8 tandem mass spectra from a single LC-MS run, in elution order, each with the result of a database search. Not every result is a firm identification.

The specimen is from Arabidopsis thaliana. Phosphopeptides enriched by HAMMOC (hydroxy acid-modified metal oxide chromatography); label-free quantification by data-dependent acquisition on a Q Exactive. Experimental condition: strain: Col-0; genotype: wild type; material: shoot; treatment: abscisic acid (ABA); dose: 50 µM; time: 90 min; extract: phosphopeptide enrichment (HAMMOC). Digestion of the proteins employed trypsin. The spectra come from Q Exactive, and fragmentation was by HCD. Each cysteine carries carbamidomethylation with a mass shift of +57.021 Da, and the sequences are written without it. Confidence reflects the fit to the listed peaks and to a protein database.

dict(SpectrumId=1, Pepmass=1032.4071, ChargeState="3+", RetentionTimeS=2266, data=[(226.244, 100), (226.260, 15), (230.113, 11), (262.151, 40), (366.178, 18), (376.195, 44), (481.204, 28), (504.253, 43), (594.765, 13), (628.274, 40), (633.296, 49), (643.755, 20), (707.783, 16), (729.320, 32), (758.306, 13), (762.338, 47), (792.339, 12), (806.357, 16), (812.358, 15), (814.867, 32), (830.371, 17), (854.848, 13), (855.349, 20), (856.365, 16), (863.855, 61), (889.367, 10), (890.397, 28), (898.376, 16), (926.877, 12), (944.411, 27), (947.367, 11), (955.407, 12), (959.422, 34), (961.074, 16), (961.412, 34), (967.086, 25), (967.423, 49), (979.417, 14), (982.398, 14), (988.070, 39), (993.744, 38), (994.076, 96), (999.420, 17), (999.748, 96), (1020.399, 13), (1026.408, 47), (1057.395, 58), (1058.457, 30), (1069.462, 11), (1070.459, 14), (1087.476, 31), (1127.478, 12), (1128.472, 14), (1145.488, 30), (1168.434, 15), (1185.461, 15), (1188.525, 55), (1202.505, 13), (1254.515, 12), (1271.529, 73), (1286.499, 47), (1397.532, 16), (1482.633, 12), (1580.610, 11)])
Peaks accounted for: 262.151 = y2 | 376.195 = y3 | 504.253 = y4 | 633.296 = y5 | 762.338 = y6 | 890.397 = y7 | 1057.395 = y8 | 1185.461 = y9 | 1286.499 = y10 | 643.755 = y10++ | 707.783 = y11++ | 758.306 = y12++ | 863.855 = y14++ | 366.178 = b3 | 481.204 = b4 | 628.274 = b5 | 729.320 = b6 | 830.371 = b7 | 944.411 = b8 | 1058.457 = b9 | 1145.488 = b10 | 1202.505 = b11 | 1580.610 = b14 | 959.422 = y8-H3PO4 | 1087.476 = y9-H3PO4 | 1168.434 = y9-NH3 | 1188.525 = y10-H3PO4 | 594.765 = y10-H3PO4++ | 1397.532 = y11-NH3 | 814.867 = y14-H3PO4++ | 854.848 = y14-H2O++ | 855.349 = y14-NH3++ | 926.877 = y16-H3PO4++ | 812.358 = b7-H2O | 1127.478 = b10-H2O | 1271.529 = b12-H3PO4 | 1482.633 = b14-H3PO4 | 792.339 = b15-H3PO4++ | 856.365 = b16-H3PO4++ | 999.748 = precursor-H3PO4+++ | 1026.408 = precursor-H2O+++ | 230.113 = int TQ | 1128.472 = b10-H2O isotope
Call: LDHDFTTNNSGS(+79.97)PNTQTQS(+79.97)QEEQNSR
Confidence: confident
Other contenders: none in contention
Modifications: phosphorylation on S12 and phosphorylation on S19
Formula: C116H181N39O57P2
Protein's organism: Arabidopsis thaliana
Observed mass: 3094.199 Da

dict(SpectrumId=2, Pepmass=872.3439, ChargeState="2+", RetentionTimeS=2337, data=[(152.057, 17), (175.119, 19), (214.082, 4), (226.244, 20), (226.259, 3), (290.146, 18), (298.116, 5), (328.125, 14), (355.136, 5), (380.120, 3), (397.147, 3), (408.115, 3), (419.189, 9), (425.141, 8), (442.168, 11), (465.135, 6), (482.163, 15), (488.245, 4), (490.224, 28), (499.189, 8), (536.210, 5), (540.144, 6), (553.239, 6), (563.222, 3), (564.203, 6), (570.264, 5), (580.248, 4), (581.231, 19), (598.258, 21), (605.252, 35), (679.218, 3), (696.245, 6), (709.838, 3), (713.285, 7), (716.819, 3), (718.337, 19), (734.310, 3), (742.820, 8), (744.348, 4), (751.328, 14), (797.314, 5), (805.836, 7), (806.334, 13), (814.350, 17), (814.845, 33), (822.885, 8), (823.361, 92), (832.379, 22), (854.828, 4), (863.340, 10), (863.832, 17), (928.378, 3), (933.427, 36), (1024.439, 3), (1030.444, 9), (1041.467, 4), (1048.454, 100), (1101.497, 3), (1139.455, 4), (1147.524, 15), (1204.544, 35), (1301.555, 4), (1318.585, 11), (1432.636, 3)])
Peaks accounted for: 175.119 = y1 | 290.146 = y2 | 419.189 = y3 | 490.224 = y4 | 605.252 = y5 | 718.337 = y6 | 832.379 = y7 | 933.427 = y8 | 1048.454 = y9 | 1147.524 = y10 | 1204.544 = y11 | 1318.585 = y12 | 1432.636 = y13 | 716.819 = y13++ | 540.144 = b5 | 1030.444 = y9-H2O | 1301.555 = y12-NH3 | 751.328 = y14-H3PO4++ | 214.082 = b3-H3PO4 | 328.125 = b4-H3PO4 | 442.168 = b5-H3PO4 | 499.189 = b6-H3PO4 | 598.258 = b7-H3PO4 | 713.285 = b8-H3PO4 | 928.378 = b10-H3PO4 | 1041.467 = b11-H3PO4 | 823.361 = precursor-H3PO4++ | 863.340 = precursor-H2O++ | 863.832 = precursor-NH3++
Call: SGS(+79.97)NNGVDTNLDAEDR
Confidence: fairly confident
Other contenders: S(+79.97)GSNNGVDTNLDAEDR (doubtful)
Modifications: phosphorylation on S3
Formula: C63H103N22O34P
Observed mass: 1742.673 Da

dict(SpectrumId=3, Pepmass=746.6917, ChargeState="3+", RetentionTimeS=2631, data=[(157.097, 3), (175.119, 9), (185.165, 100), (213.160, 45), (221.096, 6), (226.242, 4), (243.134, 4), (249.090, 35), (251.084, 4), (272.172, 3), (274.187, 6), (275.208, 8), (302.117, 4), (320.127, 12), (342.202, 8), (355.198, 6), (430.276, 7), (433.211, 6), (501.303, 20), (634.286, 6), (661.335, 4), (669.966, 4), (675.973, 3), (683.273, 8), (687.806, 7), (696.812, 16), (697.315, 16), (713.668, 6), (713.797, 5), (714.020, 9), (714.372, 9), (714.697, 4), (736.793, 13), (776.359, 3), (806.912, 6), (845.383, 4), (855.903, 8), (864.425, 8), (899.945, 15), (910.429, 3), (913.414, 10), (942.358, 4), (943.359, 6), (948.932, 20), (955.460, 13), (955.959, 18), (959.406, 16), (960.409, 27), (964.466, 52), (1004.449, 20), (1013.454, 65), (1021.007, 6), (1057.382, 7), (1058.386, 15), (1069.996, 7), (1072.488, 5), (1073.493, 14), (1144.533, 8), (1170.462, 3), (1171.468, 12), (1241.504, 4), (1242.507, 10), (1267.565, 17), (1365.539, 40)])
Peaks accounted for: 275.208 = y2 | 501.303 = y4 | 910.429 = y7 | 855.903 = y14++ | 913.414 = y15++ | 948.932 = y16++ | 1013.454 = y17++ | 675.973 = y17+++ | 1069.996 = y18++ | 713.668 = y18+++ | 213.160 = b2 | 342.202 = b3 | 806.912 = y14-H3PO4++ | 864.425 = y15-H3PO4++ | 899.945 = y16-H3PO4++ | 964.466 = y17-H3PO4++ | 1004.449 = y17-H2O++ | 1021.007 = y18-H3PO4++ | 185.165 = a2 | 243.134 = int IE | 355.198 = int PEK
Call: VIEADSNIEKNDS(+79.97)LEPEKK
Confidence: fairly confident
Other contenders: none in contention
Modifications: phosphorylation on S13
Formula: C91H153N24O39P
Observed mass: 2237.053 Da

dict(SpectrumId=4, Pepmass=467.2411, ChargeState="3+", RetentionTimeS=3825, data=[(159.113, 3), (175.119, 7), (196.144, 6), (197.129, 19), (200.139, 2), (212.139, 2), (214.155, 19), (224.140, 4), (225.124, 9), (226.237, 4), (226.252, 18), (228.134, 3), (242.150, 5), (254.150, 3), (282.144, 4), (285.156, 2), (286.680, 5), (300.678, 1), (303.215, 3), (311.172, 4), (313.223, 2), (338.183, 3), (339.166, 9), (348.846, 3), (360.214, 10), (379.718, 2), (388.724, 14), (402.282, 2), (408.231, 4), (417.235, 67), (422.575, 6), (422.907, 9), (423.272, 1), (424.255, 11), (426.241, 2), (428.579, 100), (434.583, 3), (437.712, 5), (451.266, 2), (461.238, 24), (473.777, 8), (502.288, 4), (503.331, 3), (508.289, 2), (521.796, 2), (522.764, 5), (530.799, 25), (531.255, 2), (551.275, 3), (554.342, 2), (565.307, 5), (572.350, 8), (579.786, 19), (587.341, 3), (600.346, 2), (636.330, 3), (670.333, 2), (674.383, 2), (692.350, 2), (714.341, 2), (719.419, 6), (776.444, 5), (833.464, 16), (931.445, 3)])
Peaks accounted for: 175.119 = y1 | 303.215 = y2 | 402.282 = y3 | 503.331 = y4 | 670.333 = y5 | 437.712 = y7++ | 931.445 = y8 | 522.764 = y9++ | 551.275 = y10++ | 579.786 = y11++ | 636.330 = y12++ | 242.150 = b2 | 572.350 = y5-H3PO4 | 286.680 = y5-H3PO4++ | 719.419 = y6-H3PO4 | 360.214 = y6-H3PO4++ | 776.444 = y7-H3PO4 | 388.724 = y7-H3PO4++ | 833.464 = y8-H3PO4 | 417.235 = y8-H3PO4++ | 473.777 = y9-H3PO4++ | 502.288 = y10-H3PO4++ | 530.799 = y11-H3PO4++ | 587.341 = y12-H3PO4++ | 224.140 = b2-H2O | 225.124 = b2-NH3 | 282.144 = b3-NH3 | 338.183 = b4-H2O | 339.166 = b4-NH3 | 451.266 = b5-H2O | 508.289 = b6-H2O | 565.307 = b7-H2O | 214.155 = a2 | 434.583 = precursor-H3PO4+++ | 461.238 = precursor-H2O+++ | 228.134 = int LGG | 285.156 = int GGIG
Call: QLGGIGGFS(+79.97)TVKR
Confidence: confident
Other contenders: none in contention
Modifications: phosphorylation on S9
Formula: C58H99N18O20P
Observed mass: 1398.701 Da

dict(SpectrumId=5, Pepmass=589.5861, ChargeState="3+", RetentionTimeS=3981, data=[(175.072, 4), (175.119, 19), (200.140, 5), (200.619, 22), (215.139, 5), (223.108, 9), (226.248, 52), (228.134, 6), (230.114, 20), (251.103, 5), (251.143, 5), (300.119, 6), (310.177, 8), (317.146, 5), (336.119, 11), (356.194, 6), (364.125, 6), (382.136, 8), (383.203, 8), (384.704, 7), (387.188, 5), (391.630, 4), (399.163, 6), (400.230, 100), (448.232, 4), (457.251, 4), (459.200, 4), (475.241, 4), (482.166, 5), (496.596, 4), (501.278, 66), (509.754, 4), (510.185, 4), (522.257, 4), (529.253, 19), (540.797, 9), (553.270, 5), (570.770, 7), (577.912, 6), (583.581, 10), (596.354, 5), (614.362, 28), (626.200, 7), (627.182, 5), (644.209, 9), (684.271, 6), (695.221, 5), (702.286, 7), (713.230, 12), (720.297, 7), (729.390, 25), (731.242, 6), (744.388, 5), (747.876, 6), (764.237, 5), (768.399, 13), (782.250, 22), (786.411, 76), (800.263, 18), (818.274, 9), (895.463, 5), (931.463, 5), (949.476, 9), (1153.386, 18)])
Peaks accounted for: 175.119 = y1 | 400.230 = y3 | 200.619 = y3++ | 501.278 = y4 | 251.143 = y4++ | 614.362 = y5 | 729.390 = y6 | 786.411 = y7 | 949.476 = y8 | 475.241 = y8++ | 644.209 = b5 | 731.242 = b6 | 818.274 = b7 | 1153.386 = b10 | 383.203 = y3-NH3 | 596.354 = y5-H2O | 356.194 = y6-H2O++ | 768.399 = y7-H2O | 384.704 = y7-H2O++ | 931.463 = y8-H2O | 509.754 = y9-H2O++ | 553.270 = y10-H2O++ | 399.163 = b4-H3PO4 | 626.200 = b5-H2O | 627.182 = b5-NH3 | 713.230 = b6-H2O | 720.297 = b7-H3PO4 | 800.263 = b7-H2O | 583.581 = precursor-H2O+++ | 175.072 = int SS | 215.139 = int LT | 223.108 = int SY-CO | 251.103 = int SY | 336.119 = int YGD | 387.188 = int GDLT
Call: QNS(+79.97)SFSSYGDLTPQR
Confidence: tentative
Other contenders: QNSS(+79.97)FSSYGDLTPQR (tentative)
Observed mass: 1765.736 Da

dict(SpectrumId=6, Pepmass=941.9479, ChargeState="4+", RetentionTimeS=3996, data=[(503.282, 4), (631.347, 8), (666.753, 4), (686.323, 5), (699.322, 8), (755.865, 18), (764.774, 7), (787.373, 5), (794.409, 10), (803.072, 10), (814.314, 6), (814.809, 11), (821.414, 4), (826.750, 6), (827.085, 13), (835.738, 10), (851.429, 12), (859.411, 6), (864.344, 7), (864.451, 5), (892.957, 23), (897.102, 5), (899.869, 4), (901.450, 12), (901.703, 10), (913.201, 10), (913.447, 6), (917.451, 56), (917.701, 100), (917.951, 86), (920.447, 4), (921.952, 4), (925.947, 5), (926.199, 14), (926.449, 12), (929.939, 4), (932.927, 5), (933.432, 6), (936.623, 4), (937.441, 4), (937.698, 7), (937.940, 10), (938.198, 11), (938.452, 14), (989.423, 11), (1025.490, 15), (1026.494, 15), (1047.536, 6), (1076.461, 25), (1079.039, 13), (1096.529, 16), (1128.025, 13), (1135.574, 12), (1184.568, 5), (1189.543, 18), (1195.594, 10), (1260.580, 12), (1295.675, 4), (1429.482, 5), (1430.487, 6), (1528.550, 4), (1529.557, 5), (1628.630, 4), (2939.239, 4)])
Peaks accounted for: 686.323 = y6 | 787.373 = y7 | 989.423 = y9 | 1076.461 = y10 | 1189.543 = y11 | 1260.580 = y12 | 699.322 = y13++ | 755.865 = y14++ | 1128.025 = b20++ | 1184.568 = b21++ | 835.738 = b22+++ | 859.411 = b23+++ | 897.102 = b24+++ | 913.447 = b8-H3PO4 | 1079.039 = b20-H3PO4++ | 1135.574 = b21-H3PO4++ | 917.451 = precursor-H3PO4++++ | 925.947 = precursor-CH4SO++++ | 937.441 = precursor-H2O++++ | 937.698 = precursor-NH3++++ | 917.701 = precursor-H3PO4++++ isotope | 917.951 = precursor-H3PO4++++ 2nd isotope | 926.199 = precursor-CH4SO++++ isotope | 926.449 = precursor-CH4SO++++ 2nd isotope
Call: S(+79.97)IADM(+15.99)IQRPHSAGNRPIAQDIHAISSDTSSEHAR
Confidence: leaning
Other contenders: SIADM(+15.99)IQRPHS(+79.97)AGNRPIAQDIHAISSDTSSEHAR (doubtful)
Observed mass: 3763.762 Da

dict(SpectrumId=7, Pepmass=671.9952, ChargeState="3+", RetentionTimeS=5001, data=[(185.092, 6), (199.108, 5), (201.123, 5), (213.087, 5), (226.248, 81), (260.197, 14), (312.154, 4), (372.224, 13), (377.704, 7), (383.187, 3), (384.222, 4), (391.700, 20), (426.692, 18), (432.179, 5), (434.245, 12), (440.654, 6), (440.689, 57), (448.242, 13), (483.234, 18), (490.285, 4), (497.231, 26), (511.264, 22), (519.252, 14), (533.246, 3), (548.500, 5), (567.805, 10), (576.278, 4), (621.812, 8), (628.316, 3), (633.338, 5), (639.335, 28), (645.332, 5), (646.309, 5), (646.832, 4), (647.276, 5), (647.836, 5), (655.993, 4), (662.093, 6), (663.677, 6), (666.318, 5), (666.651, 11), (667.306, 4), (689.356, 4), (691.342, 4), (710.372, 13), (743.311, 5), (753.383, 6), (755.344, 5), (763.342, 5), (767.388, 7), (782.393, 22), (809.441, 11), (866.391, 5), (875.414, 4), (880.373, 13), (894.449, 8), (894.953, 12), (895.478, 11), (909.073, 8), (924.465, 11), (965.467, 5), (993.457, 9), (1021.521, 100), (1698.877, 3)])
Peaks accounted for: 260.197 = y2 | 490.285 = y4 | 710.372 = y6 | 809.441 = y7 | 924.465 = y8 | 1021.521 = y9 | 511.264 = y9++ | 567.805 = y10++ | 743.311 = b6 | 880.373 = b7 | 440.689 = b7++ | 993.457 = b8 | 497.231 = b8++ | 894.449 = y16-H3PO4++ | 199.108 = b2-NH3 | 384.222 = b4-H3PO4 | 645.332 = b6-H3PO4 | 782.393 = b7-H3PO4 | 391.700 = b7-H3PO4++ | 432.179 = b7-NH3++ | 895.478 = b8-H3PO4 | 448.242 = b8-H3PO4++ | 639.335 = precursor-H3PO4+++ | 666.318 = precursor-NH3+++ | 185.092 = int PD-CO | 213.087 = int PD | 312.154 = int PDV | 666.651 = precursor-NH3+++ isotope | 894.953 = y16-H3PO4++ isotope
Call: KSVS(+79.97)FNHLPDVGYTELK
Confidence: leaning
Other contenders: KS(+79.97)VSFNHLPDVGYTELK (doubtful)
Observed mass: 2012.964 Da

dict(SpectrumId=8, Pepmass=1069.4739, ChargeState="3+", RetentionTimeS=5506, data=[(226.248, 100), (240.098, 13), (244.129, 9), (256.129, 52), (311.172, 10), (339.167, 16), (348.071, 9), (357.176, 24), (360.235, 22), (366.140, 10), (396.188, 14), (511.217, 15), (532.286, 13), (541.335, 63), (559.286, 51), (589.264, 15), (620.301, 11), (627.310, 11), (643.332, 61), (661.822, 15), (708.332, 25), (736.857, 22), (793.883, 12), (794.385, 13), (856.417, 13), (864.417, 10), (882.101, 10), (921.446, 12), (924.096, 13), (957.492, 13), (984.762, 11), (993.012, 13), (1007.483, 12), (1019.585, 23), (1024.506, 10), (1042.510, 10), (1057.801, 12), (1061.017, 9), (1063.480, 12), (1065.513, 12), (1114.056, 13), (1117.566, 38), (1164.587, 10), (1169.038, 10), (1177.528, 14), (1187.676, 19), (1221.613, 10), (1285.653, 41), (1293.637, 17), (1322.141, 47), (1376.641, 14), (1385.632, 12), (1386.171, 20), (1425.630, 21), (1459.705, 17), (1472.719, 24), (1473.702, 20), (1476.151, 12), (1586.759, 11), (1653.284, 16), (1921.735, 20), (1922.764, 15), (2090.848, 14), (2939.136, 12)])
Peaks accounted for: 541.335 = y5 | 708.332 = y6 | 921.446 = y8 | 1117.566 = y10 | 559.286 = y10++ | 1285.653 = y12 | 643.332 = y12++ | 864.417 = y16++ | 1425.630 = y26++ | 1476.151 = y27++ | 256.129 = b3 | 357.176 = b4 | 1921.735 = b18 | 1019.585 = y10-H3PO4 | 1187.676 = y12-H3PO4 | 1376.641 = y26-H3PO4++ | 339.167 = b4-H2O | 396.188 = b5-H2O | 511.217 = b6-NH3 | 244.129 = int DK | 311.172 = int PVN
Call: (+42.01)-AAATGNDDNGCFDKPESEPAPVNVS(+79.97)PPLSK
Confidence: fairly confident
Other contenders: none in contention
Modifications: acetylation on the N-terminus and phosphorylation on S25
Formula: C132H205N36O53PS
Observed mass: 3205.400 Da